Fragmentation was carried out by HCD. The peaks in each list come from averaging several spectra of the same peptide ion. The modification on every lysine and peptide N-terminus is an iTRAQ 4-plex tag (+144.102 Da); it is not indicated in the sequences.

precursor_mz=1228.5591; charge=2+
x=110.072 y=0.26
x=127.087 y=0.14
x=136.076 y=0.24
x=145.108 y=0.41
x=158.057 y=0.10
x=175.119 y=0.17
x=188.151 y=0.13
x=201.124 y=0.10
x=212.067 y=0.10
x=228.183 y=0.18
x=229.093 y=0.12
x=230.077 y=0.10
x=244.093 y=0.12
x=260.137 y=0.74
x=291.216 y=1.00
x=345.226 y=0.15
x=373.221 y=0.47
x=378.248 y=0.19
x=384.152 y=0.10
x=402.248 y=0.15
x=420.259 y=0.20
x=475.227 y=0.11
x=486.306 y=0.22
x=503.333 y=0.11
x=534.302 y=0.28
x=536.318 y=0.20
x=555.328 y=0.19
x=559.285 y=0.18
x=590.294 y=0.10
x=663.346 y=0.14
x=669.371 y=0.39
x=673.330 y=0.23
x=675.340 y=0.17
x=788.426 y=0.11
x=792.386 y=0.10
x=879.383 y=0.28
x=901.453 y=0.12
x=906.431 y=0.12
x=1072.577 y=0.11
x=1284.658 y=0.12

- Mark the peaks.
  291.216 is y1; 420.259 is y2; 534.302 is y3; 663.346 is y4; 792.386 is y5; 906.431 is y6; 260.137 is b1; 373.221 is b2; 486.306 is b3; 402.248 is y2-H2O; 555.328 is b4-H3PO4; 669.371 is b5-H3PO4; 345.226 is a2; 244.093 is internal-NE; 136.076 is imm Y; 145.108 is intact tag

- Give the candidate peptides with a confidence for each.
  * DILS[Phospho]NPFTTSSYNEENEK - good